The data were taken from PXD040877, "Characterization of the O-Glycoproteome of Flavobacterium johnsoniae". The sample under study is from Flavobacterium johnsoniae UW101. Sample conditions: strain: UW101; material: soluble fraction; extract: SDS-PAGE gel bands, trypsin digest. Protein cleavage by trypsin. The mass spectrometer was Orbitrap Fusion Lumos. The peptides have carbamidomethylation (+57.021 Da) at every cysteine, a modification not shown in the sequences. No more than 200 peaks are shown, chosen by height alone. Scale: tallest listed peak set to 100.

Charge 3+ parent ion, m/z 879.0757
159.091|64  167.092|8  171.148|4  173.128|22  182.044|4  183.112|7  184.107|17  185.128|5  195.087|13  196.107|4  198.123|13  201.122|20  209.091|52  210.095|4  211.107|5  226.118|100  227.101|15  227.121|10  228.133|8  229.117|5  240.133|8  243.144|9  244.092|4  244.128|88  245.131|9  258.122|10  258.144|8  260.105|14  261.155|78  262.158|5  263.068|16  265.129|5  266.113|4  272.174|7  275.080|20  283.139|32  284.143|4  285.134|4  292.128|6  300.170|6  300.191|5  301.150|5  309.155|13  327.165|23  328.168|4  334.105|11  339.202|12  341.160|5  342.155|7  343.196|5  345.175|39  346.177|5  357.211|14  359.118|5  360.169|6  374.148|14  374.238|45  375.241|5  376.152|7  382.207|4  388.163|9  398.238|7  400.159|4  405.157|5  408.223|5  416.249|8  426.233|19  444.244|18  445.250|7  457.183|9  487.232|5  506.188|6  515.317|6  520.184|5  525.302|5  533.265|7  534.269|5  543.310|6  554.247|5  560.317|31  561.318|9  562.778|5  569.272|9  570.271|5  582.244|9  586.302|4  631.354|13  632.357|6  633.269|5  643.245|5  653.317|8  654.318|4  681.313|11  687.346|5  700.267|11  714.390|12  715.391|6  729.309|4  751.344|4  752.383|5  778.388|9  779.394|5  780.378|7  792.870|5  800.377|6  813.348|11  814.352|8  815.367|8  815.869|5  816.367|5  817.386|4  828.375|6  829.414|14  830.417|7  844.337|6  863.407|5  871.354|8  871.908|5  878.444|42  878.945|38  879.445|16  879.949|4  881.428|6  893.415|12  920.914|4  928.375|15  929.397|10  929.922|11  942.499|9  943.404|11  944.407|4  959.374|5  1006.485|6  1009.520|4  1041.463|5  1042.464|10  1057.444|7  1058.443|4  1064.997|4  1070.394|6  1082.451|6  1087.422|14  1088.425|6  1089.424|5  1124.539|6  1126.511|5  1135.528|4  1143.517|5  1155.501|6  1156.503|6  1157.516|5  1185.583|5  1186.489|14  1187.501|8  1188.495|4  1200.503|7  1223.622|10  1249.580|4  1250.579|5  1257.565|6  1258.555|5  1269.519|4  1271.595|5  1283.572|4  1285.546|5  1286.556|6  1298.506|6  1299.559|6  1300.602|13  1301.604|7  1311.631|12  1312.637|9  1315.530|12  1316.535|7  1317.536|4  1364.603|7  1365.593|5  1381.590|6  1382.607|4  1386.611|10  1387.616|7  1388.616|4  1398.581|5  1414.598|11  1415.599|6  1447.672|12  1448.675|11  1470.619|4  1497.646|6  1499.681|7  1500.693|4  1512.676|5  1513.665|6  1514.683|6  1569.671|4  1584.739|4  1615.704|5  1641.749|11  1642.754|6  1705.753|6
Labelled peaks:
261.155 y2
374.238 y3
560.317 y4
631.354 y5
778.388 y6
893.415 y7
1249.580 y10
1364.603 y11
1705.753 y14
244.128 b2
345.175 b3
444.244 b4
543.310 b5
817.386 b7
1124.539 b10
562.778 b10++
815.367 b14++
871.908 b15++
243.144 y2-H2O
357.211 y3-NH3
714.390 y6-CH4SO
829.414 y7-CH4SO
942.499 y8-CH4SO
1185.583 y10-CH4SO
1447.672 y12-CH4SO
1584.739 y13-CH4SO
1641.749 y14-CH4SO
226.118 b2-H2O
227.101 b2-NH3
327.165 b3-H2O
426.233 b4-H2O
525.302 b5-H2O
920.914 b16-NH3++
416.249 a4
515.317 a5
167.092 GH-CO internal
173.128 TV-CO internal
183.112 TV-H2O internal
195.087 GH internal
201.122 TV internal
228.133 NI internal
229.117 ID internal
244.092 NE internal
258.122 AW internal
260.105 VC internal
263.068 DM(ox) internal
272.174 WL-CO internal
275.080 CN internal
285.134 HF internal
300.170 WL internal
300.191 TVV internal
334.105 DM(ox)A internal
342.155 GHF internal
359.118 DNE internal
374.148 VCN internal
376.152 IDM(ox) internal
388.163 CNI internal
400.159 HFD internal
405.157 M(ox)AW internal
457.183 GHFD internal
487.232 VCNI internal
506.188 FDNE internal
520.184 DM(ox)AW internal
159.091 immonium W
227.121 b2-H2O 13C
245.131 b2 13C
262.158 y2 13C
328.168 b3-H2O 13C
346.177 b3 13C
375.241 y3 13C
445.250 b4 13C
561.318 y4 13C
632.357 y5 13C
715.391 y6-CH4SO 13C
779.394 y6 13C
815.869 b14++ 13C
816.367 b14++ 13C2
830.417 y7-CH4SO 13C
1250.579 y10 13C
1448.675 y12-CH4SO 13C
1642.754 y14-CH4SO 13C
Likeliest peptide: DKTVVCNIGHFDNEIDM(ox)AWLNK (99%)
Mods: oxidation on M17
Molecular formula: C114H175N31O37S2
Calculated monoisotopic mass: 2634.2207 Da
Error: -5.8 ppm
Cleavages seen: 16 of 21
Protein: Adenosylhomocysteinase (ahcY, A5FJK3)
Order not fixed by the main ion series: D1-K2, C6-N7, G9-H10, N13-E14, N21-K22